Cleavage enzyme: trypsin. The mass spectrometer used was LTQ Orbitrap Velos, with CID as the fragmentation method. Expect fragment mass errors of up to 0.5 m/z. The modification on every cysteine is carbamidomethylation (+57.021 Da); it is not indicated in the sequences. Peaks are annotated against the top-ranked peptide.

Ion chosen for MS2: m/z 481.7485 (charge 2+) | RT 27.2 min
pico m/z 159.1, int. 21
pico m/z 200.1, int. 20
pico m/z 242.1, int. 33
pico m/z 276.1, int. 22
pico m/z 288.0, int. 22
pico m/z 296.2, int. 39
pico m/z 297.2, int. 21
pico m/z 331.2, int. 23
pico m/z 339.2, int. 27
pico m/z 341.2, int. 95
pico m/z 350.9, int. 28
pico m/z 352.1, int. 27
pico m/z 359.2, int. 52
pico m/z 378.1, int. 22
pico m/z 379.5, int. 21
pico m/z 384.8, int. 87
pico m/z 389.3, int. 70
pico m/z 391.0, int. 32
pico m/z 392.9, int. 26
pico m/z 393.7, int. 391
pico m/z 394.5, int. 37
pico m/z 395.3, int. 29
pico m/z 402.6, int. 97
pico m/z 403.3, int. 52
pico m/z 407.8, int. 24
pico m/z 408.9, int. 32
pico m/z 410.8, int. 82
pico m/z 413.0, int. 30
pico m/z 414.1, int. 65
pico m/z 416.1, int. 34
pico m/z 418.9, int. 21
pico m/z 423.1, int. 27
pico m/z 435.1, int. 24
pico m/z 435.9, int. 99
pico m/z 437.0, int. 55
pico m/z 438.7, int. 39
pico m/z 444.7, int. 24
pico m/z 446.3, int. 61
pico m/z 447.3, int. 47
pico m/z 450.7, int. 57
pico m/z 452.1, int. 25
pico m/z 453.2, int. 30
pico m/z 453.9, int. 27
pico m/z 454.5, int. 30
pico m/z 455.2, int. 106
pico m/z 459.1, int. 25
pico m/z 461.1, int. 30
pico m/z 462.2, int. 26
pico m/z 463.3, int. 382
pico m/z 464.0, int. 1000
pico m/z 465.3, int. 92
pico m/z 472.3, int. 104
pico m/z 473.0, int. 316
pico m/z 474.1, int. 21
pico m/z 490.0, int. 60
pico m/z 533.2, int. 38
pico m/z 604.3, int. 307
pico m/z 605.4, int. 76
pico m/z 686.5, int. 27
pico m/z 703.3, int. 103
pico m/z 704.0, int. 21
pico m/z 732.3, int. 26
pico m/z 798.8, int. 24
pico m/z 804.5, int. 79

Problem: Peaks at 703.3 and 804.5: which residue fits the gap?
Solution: The spacing comes out at 101.2. That corresponds to threonine (T), residue mass 101.0.

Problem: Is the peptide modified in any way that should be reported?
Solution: Nope.

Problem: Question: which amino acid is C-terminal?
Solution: Lysine (K).

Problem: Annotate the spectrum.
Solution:
- b2, 159.1
- y2-H2O, 200.1
- b3-H2O, 242.1
- a4, 331.2
- b4-H2O, 341.2
- b4, 359.2
- y4, 389.3
- y8-H2O++, 393.7
- y8++, 402.6
- b5-H2O, 455.2
- y5-H2O, 472.3
- precursor-H2O++, 473.0
- y6, 604.3
- y6 13C, 605.4
- y7, 703.3
- y8, 804.5

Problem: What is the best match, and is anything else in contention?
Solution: ASTVNTGNAK (0.99)

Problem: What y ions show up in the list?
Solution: y4, y6, y7 and y8.